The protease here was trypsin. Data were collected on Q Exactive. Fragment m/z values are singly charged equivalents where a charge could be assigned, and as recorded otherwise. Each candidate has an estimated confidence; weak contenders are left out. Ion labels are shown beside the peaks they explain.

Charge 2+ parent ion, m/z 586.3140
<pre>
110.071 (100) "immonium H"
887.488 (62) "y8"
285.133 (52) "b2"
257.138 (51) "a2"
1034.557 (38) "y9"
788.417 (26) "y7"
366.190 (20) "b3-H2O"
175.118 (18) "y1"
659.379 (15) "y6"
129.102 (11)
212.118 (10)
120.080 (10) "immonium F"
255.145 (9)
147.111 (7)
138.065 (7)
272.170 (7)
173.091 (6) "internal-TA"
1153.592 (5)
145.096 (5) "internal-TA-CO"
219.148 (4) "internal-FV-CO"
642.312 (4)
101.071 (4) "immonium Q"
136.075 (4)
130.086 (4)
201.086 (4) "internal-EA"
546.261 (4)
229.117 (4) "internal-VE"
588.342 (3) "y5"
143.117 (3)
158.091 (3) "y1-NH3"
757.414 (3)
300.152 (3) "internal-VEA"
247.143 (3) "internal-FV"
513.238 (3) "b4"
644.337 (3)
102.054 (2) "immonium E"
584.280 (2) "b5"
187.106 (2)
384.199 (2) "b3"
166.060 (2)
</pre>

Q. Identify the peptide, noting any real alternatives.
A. HFVEAIQTAR (0.99)

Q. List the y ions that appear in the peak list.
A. y1, y5, y6, y7, y8 and y9.